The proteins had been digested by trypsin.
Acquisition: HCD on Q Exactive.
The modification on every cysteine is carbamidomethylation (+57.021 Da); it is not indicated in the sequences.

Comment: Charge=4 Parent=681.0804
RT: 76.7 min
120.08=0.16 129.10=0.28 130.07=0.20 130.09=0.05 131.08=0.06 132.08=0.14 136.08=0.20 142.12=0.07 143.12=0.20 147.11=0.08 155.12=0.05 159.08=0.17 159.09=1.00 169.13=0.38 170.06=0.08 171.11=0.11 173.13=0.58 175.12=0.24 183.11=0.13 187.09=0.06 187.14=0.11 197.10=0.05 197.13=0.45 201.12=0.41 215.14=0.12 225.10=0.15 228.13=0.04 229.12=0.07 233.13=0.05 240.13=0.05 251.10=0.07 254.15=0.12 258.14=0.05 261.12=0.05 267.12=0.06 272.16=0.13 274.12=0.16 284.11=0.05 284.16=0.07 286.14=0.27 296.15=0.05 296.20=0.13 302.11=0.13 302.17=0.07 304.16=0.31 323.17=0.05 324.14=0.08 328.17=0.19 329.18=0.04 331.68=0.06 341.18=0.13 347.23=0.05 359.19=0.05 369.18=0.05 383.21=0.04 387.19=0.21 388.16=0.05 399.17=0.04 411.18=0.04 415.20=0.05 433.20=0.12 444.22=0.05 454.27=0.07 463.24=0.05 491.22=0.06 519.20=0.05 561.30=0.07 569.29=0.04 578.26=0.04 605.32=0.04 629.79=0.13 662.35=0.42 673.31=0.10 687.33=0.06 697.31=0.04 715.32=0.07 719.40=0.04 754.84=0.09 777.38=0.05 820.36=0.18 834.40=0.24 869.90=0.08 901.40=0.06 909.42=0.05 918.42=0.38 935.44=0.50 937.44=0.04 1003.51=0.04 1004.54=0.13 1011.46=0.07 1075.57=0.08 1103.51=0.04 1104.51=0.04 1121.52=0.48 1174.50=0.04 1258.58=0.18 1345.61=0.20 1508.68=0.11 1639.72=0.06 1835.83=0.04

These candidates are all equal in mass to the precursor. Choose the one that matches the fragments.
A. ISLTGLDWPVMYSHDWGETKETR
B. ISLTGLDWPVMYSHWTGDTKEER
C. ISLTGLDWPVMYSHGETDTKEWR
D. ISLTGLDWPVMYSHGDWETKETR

Answer: B

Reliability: 0.99
Peaks accounted for:
159.09 W immonium
173.13 a2
935.44 y8
1121.52 y9
197.13 internal PV
662.35 y5
201.12 b2
169.13 internal PV-CO
918.42 y15 2+
304.16 y2
286.14 internal GLD
834.40 y7
175.12 y1
387.19 internal KEE
1345.61 y11
143.12 internal GL-CO
136.08 Y immonium
328.17 internal PVM
1258.58 y10
820.36 y13 2+
159.08 internal TG
274.12 internal DW-CO
225.10 internal SH
296.20 b3-H2O
183.11 b2-H2O
272.16 internal LTG
341.18 internal TKE-H2O
629.79 y10 2+
302.11 internal DW
433.20 y3
254.15 internal LTG-H2O
215.14 internal LT
171.11 internal GL
1508.68 y12
187.14 internal LT-CO
673.31 y11 2+
754.84 y12 2+
324.14 internal HW
869.90 y14 2+
715.32 internal PVMYSH
251.10 internal YS
302.17 internal SLT
284.16 internal SLT-H2O
229.12 internal LD
1011.46 y16 2+
454.27 b5-H2O
561.30 y4
1639.72 y13
331.68 y5 2+
131.08 internal TG-CO
369.18 internal KEE-H2O
296.15 internal HW-CO
777.38 y6
359.19 internal TKE
909.42 y15-H2O 2+
388.16 internal YSH
240.13 internal KE-H2O
258.14 internal KE
519.20 internal MYSH
415.20 y3-H2O
197.10 internal SH-CO
411.18 internal SHW
578.26 internal PVMYS
399.17 internal DWP
1104.51 y9-NH3
383.21 internal WPV
1103.51 y9-H2O
1835.83 y15